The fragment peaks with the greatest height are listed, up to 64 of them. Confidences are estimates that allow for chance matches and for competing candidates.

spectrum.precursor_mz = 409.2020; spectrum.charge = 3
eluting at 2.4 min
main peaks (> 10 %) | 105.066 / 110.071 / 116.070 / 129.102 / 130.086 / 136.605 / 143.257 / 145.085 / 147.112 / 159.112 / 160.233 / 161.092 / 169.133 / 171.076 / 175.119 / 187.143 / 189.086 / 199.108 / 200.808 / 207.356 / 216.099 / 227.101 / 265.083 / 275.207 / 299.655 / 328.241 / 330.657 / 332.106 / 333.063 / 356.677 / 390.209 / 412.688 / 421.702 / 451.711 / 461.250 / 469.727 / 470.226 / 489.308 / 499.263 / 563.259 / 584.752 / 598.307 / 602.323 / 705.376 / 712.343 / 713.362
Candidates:
  TSVPENHAQSR (confidence 99%)
Modifications: none; Elemental formula: C49H80N18O19; Theoretical neutral mass: 1224.5847 Da; Share of listed intensity explained: 40%; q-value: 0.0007; Precursor neutral mass: 1224.584 Da; Residues the ladder does not order: T1-S2, P4-E5, Q9-S10
Labelled peaks:
mz,ion
461.250,y4
598.307,y5
161.092,a2
712.343,y6
469.727,y8²⁺
175.119,y1
189.086,b2
110.071,immonium H
299.655,y5²⁺
356.677,y6²⁺
412.688,y7-NH3²⁺
390.209,y3
171.076,b2-H2O

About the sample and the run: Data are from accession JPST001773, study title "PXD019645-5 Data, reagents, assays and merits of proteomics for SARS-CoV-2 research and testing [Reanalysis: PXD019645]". The peptides come from proteins digested with trypsin. The peptides were measured on Orbitrap Fusion Lumos.